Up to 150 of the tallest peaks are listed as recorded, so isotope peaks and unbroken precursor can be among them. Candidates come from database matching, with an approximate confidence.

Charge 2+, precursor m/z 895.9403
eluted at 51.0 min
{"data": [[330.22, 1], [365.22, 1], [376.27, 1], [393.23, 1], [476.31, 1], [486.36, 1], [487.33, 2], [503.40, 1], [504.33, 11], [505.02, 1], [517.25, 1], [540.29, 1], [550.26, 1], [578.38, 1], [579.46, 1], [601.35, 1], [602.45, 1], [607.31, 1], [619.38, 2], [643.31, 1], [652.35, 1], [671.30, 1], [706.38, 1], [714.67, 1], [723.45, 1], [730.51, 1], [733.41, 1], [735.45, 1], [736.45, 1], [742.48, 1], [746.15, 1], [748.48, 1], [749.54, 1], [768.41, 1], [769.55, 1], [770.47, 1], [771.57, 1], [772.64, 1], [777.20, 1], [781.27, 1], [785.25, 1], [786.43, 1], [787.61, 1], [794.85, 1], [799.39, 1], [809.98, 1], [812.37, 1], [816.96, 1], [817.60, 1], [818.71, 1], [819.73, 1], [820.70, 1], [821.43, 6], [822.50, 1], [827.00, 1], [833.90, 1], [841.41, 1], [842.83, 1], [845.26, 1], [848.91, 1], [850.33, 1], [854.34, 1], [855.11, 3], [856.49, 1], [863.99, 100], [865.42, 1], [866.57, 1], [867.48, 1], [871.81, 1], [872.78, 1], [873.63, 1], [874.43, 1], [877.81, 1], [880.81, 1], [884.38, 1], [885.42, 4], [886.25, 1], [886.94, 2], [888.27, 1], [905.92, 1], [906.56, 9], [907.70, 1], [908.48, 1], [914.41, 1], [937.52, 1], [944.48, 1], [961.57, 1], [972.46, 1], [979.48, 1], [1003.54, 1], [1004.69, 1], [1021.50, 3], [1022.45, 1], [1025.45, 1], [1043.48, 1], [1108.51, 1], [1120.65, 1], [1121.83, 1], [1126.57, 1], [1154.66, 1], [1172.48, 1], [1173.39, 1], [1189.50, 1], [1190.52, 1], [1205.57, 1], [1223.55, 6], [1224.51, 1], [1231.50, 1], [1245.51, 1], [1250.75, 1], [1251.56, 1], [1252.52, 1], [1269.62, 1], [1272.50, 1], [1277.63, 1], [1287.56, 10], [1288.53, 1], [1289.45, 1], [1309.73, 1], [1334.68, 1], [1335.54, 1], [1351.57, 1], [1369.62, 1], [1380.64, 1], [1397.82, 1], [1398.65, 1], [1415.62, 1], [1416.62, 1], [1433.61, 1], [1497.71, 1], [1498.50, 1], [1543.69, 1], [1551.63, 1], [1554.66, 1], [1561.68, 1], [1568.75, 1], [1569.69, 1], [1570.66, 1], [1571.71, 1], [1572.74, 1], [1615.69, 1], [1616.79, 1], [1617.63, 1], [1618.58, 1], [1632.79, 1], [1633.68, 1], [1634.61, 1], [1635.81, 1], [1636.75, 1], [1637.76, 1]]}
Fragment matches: y2+ = 504.33 | b9+ = 1287.56 | y6+ = 906.56 | b5+ = 885.42 | y7+ = 1021.50 | b9+ isotope = 1288.53 | b5+ isotope = 886.25 | y7+ isotope = 1022.45 | y6+ isotope = 907.70
Candidate: [TMT6plex]-YM[Oxidation]MVDSAEDQK[TMT6plex]
Match confidence: 85%
Other possibilities: [TMT6plex]-YMM[Oxidation]VDSAEDQK[TMT6plex] (confidence 15%)
The fragments leave the site open.
Modified residues: a TMT 6/10/11-plex tag on the N-terminus, oxidation on M2 and a TMT 6/10/11-plex tag on K11
Precursor mass error: +1.6 ppm
Share of listed intensity explained: 19%
Cleavages seen: 3 of 10

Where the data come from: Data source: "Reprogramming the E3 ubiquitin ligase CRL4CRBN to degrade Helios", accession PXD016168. Organism(s): Homo sapiens. Sample details: run type: fraction series; strain: Jurkat; material: cells; health: T-cell acute lymphoblastic leukemia cell line; time: 4 hours; tmt channels: vehicle (DMSO) x3, ALV1 1 µM, ALV2 1 µM; fraction: 7. Digested with trypsin. Fragmentation was carried out by CID, with Orbitrap Fusion Lumos as the instrument. Fragments were measured at unit resolution, so match them within 0.5 m/z.